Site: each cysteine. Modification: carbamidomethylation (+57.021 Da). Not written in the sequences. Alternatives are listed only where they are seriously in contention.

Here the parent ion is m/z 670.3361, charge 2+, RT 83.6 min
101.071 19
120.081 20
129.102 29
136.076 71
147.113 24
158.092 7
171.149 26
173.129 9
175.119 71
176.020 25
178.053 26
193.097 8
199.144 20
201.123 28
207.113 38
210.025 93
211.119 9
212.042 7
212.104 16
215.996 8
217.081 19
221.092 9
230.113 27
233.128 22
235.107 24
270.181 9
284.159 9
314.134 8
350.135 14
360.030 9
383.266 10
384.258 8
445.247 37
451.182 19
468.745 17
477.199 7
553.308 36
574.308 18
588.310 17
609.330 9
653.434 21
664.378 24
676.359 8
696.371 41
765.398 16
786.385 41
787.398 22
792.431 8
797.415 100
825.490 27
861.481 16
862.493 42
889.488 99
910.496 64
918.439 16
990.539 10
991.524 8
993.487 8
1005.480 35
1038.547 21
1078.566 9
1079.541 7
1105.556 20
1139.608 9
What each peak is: y1 = 175.119, y6 = 664.378, y7 = 792.431, y8 = 889.488, y8^2+ = 445.247, y9 = 990.539, y10 = 1105.556, b2 = 235.107, b3 = 350.135, b4 = 451.182, y1-17 = 158.092, a2 = 207.113, internal-GTA-18 = 212.104, internal-GTA = 230.113, internal-DTP = 314.134, internal-YDTP = 477.199, Q immonium = 101.071, F immonium = 120.081, Y immonium = 136.076
Ranking:
1. AYDTPQGTAIFR (confidence 99%)
Chemical formula: C60H90N16O19; Explained intensity: 35%; Cleavages seen: 6 of 11; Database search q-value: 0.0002; Neutral mass: 1338.658 Da
Likely co-fragmented peptide: LSTQLTSTIYGR, 2+, precursor 670.37. Ions: b2 = 201.123, y6 = 696.371, y7 = 797.415, y8 = 910.496, y10 = 1139.608

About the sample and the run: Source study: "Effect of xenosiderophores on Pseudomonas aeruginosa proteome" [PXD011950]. Source organism: Pseudomonas aeruginosa PAO1. Recorded for this sample: strain: PAO1; material: cell lysate; medium: iron-starvation medium. Cleaved with trypsin. Acquired on Q Exactive.